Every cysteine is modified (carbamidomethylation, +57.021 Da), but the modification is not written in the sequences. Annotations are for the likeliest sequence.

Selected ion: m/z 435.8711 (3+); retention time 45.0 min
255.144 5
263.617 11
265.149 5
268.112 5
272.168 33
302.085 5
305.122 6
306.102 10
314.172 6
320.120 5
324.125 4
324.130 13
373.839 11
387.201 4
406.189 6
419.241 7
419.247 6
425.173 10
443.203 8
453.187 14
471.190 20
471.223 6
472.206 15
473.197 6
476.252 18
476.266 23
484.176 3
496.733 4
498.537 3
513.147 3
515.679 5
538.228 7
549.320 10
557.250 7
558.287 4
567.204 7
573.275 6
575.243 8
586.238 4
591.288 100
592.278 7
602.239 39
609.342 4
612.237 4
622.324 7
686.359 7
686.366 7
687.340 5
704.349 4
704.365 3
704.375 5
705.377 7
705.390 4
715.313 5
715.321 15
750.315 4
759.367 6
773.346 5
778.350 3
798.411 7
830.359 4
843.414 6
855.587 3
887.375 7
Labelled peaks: y2 +PR (272.168), y3 +F (419.241), y4 +G (476.266), y5 +D (591.288), y6 +L (704.375), b3 +EHG (324.130), b4 +F (471.190), b5 +M (602.239), b6 +L (715.321), b7 +D (830.359), b8 +G (887.375), y2-NH3 (255.144), y5-H2O (573.275), y6-H2O (686.359), y6-NH3 (687.340), b4-H2O (453.187), b10-H2O++ (557.250), a4 (443.203), internal HGFM (473.197)
Candidate peptides: {"EHGFMLDGFPR": 0.99}
Modified residues: none
Elemental formula: C59H84N16O16S
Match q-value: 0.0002
Source protein: Adenylate kinase (adk, A0ABY6HNS1)
Observed mass: 1304.591 Da

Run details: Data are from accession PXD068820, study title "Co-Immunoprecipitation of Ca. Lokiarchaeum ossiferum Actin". This one is from Candidatus Lokiarchaeum ossiferum. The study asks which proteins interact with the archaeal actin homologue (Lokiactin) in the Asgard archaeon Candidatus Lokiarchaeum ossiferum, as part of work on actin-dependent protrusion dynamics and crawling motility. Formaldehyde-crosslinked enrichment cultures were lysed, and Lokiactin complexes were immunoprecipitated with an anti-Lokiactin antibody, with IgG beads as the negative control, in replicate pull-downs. Mild formaldehyde crosslinking, detergent lysis, anti-Lokiactin or IgG magnetic-bead IP; on-bead LysC/trypsin digestion, C18 StageTips; nanoLC (Aurora C18, 60 min gradient) on timsTOF HT in DDA-PASEF mode; FragPipe label-free quantification. Sample details: material: formaldehyde-crosslinked cell lysate; treatment: IgG beads (control); extract: immunoprecipitation, on-bead digest. The protease used was trypsin. Data were collected on timsTOF HT.